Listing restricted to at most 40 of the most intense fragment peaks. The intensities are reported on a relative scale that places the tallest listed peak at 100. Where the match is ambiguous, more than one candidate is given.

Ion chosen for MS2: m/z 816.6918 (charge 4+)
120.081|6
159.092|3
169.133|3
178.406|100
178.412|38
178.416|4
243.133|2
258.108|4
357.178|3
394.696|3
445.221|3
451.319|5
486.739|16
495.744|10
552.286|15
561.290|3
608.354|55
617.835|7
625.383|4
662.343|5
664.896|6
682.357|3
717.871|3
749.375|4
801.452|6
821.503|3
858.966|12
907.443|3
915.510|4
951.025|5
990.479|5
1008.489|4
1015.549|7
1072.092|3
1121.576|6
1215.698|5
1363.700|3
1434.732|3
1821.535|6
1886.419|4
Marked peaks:
y1+ 451.319
y8++ 608.354
b4+ 662.343
y9++ 664.896
b5+ 749.375
y11++ 801.452
y12++ 858.966
b7+ 907.443
y13++ 915.510
y14++ 951.025
b8-H2O+ 990.479
b8+ 1008.489
y15++ 1015.549
y16++ 1072.092
b9+ 1121.576
y8+ 1215.698
b11+ 1363.700
b12+ 1434.732
Potential peptides:
1. (+304.21)-DGNASGTTLLEALDC(+57.02)ILPPTRPTDK(+304.21) (very high, 99%)
Mods: a TMTpro tag on the N-terminus, carbamidomethylation on C15 and a TMTpro tag on K25 | Calculated monoisotopic mass: 3262.7364 Da | Precursor error: +0.5 ppm | Intensity explained: 37% | Order not fixed by the main ion series: D1-A4, G6-T7, C15-I16, P18-D24

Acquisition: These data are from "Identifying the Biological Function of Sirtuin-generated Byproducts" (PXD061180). The origin of the sample is Homo sapiens. Conditions of this sample: strain: HCT116; material: cell lysate; extract: soluble fraction after 48-58 °C heat gradient; multiplexed treatments: water control, O-acetyl-ADP-ribose, ADP-ribose, nicotinamide, NAD, AMP (1 mM each). Digest: trypsin. Fragmentation: HCD; instrument: Orbitrap Fusion Lumos.